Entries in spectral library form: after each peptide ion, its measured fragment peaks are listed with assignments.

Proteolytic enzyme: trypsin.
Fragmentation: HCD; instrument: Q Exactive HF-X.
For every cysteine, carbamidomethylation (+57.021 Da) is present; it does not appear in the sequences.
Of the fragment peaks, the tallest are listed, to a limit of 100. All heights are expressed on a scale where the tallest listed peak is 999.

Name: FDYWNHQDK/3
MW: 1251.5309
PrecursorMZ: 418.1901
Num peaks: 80
101.073 11 immonium Q
102.057 20
103.056 14
104.054 21
110.073 24 immonium H
120.083 314 immonium F
127.088 47
129.104 105 y1-18
130.088 59 y1-17
136.078 80 immonium Y
141.104 10
142.088 49
143.120 40
147.115 124 y1
158.095 11
159.094 57 immonium W
169.099 57
170.084 14
171.115 13
175.121 108
185.167 152
187.110 999
187.146 115
191.084 21
200.142 11
201.126 22
213.162 36
215.106 170
215.141 37
217.101 24
217.140 14
218.153 51
229.122 12
235.110 27 a2
251.106 69
257.164 32
260.200 17
262.144 13 y2
263.105 16 b2
274.190 39
292.133 10
322.159 14
330.116 18
344.148 16
348.128 14
386.245 24
388.208 10
390.204 11 y3
401.191 12
405.235 45
405.688 16 y6-17^2
414.199 21 y6^2
438.242 11
466.253 11
492.266 288
495.733 20 y7^2
509.281 21
520.305 275
527.265 20 y4
553.241 29 y8^2
576.848 138
603.300 97
604.294 29
621.311 722
622.302 119
623.317 10
624.282 12 y5-17
641.308 34 y5
654.368 29
666.336 17
713.393 12
723.379 25
730.361 15
767.453 14
822.456 37
827.393 28 y6
865.501 18
893.497 35
935.544 16
1006.579 14
Est. probability: 99%

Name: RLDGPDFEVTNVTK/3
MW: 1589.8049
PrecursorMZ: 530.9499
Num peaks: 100
101.073 28
102.057 205 immonium E
103.056 34
104.055 60
110.073 57
120.083 990 immonium F
129.104 217 y1-18
130.067 99
130.088 72 y1-17
132.083 88
136.078 107
143.120 54
147.115 152 y1
157.099 70
159.094 407
167.084 58
170.063 158
171.115 28
173.131 40 int VT-28
175.121 108
183.116 64 int VT-18
185.095 31 int PD-28
185.167 54
186.126 45
187.089 67
187.147 71
199.182 42
200.146 101
201.126 96 int VT
202.085 36
204.137 66
205.103 68
213.090 41 int PD
213.163 47
215.142 59
216.101 96 int TN
227.157 50
229.120 36 int LD
233.098 56
247.152 86
248.164 183 y2
249.127 54 int FE-28
255.153 299
270.112 30 int DGP
270.196 46 b2
272.179 433
277.122 101 int FE
283.147 101
288.207 37
289.165 77
297.160 30 int VTN-18
300.174 73
300.921 49
315.171 119 int VTN
317.223 60
331.202 30 y6^2
347.235 73 y3
378.201 33
380.164 35
385.225 189 b3
386.237 47
398.171 70
399.188 27
402.251 120
414.245 44
416.293 45
442.247 326 b4
461.278 136 y4
507.772 34
508.259 31
513.210 28
513.282 29
522.245 43
525.275 31 parent-17^3
562.327 473 y5
618.326 31
629.304 38
637.307 28 b6-17
644.354 37
646.324 203
654.329 999 b6
661.397 466 y6
687.439 29
742.406 30
746.392 44
749.373 38
761.353 795
772.436 77 y7-18
773.423 42
790.441 197 y7
801.400 300 b7
802.389 99
829.495 99
848.436 34
874.438 285
902.453 46 a8
912.411 37
929.446 36
930.444 293 b8
937.513 35 y8
Est. probability: 99%